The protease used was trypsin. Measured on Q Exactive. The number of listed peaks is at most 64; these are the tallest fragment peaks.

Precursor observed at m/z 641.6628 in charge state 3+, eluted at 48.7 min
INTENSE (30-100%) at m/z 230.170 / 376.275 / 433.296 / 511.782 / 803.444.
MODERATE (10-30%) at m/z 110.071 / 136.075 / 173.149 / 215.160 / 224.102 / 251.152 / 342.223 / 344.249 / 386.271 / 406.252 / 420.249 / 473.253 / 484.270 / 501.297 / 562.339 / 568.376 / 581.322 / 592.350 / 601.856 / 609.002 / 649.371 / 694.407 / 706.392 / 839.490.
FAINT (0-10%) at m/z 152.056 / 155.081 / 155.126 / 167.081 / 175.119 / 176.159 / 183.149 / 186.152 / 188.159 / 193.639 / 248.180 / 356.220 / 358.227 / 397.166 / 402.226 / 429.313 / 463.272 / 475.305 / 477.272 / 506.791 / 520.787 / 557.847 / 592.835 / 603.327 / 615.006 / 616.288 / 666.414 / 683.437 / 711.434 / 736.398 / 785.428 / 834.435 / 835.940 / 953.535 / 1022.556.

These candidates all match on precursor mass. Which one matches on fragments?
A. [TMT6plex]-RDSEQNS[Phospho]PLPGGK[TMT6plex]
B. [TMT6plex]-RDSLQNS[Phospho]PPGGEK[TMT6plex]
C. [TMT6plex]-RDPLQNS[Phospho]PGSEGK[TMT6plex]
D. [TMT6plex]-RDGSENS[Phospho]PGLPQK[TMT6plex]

(C)
How many b and y ions match? 6 for A, 6 for B, 17 for C and 5 for D.

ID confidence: firm, 99%
Marked peaks:
230.170 → intact tag
433.296 → y2+
803.444 → y6+
376.275 → y1+
511.782 → b7-H3PO4++
706.392 → y5+
484.270 → b2-NH3+
501.297 → b2+
649.371 → y4+
420.249 → b5++
251.152 → b2++
609.002 → parent-H3PO4+++
562.339 → y3+
694.407 → b4-NH3+
386.271 → b1+
581.322 → b3-NH3+
839.490 → b5+
953.535 → b6+
477.272 → b6++
683.437 → a4+
711.434 → b4+
155.081 → internal PG
402.226 → y6++
1022.556 → b7-H3PO4+
356.220 → b4++
785.428 → y6-H2O+
193.639 → b1++